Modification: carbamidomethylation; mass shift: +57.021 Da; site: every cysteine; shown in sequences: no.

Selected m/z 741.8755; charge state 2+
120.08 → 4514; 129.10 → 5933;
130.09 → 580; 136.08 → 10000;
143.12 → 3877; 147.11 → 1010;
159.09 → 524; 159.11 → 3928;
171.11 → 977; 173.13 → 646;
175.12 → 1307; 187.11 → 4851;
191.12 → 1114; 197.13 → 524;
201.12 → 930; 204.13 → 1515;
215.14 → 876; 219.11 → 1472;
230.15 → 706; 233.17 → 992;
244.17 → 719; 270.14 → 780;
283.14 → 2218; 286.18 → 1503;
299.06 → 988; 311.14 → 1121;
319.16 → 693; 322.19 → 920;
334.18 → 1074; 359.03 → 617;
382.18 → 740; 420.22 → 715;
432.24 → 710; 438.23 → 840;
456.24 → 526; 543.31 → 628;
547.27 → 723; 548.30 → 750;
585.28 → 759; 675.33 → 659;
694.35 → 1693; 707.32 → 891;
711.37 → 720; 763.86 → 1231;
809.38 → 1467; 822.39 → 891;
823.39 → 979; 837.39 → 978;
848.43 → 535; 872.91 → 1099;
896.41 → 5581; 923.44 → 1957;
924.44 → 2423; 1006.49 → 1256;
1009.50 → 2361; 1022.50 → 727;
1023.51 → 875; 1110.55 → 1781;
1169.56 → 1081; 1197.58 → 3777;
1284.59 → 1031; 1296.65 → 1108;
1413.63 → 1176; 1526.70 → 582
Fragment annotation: {"y1": 175.12, "y2": 322.19, "y6": 694.35, "y7": 809.38, "y8": 896.41, "y9": 1009.50, "y10": 1110.55, "y11": 1197.58, "y12": 1296.65, "b2": 187.11, "b3": 286.18, "b5-H2O": 456.24, "a2": 159.11, "imm. F": 120.08}
Possible peptides:
* SVVSTISDATAEFR [0.99]
PTMs: none
Precursor error: +0.2 ppm
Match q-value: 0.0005
Taxon: Dicentrarchus labrax
Specificity: one end was not made by the enzyme

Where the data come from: Material from Dicentrarchus labrax was analysed. Sample details: material: blood serum. The proteins had been digested by trypsin. Spectra were acquired on Orbitrap Exploris 480.